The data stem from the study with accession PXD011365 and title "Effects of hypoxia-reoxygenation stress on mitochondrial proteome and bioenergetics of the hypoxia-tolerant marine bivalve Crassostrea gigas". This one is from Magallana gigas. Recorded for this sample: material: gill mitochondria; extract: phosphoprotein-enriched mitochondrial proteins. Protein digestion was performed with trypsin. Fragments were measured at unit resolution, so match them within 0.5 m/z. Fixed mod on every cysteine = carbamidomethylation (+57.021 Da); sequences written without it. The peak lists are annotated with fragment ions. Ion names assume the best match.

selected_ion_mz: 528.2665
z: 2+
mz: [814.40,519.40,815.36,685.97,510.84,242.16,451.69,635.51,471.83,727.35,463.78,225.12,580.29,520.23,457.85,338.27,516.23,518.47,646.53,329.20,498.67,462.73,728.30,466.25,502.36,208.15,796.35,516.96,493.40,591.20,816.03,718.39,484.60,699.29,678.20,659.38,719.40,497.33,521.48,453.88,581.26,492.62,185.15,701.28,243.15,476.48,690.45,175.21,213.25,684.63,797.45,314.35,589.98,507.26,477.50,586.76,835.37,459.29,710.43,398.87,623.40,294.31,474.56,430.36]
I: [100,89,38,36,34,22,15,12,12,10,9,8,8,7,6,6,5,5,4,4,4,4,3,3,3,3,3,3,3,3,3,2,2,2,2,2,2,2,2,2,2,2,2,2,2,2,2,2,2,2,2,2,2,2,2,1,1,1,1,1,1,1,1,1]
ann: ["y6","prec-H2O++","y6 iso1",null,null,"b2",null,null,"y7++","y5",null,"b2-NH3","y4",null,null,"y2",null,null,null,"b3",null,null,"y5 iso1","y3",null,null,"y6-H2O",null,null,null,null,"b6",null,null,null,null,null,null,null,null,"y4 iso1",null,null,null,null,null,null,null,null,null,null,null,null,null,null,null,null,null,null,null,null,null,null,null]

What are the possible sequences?
LQSFNQYR
Assignment confidence: 99%

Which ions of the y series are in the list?
y2, y3, y4, y5, y6 and y7.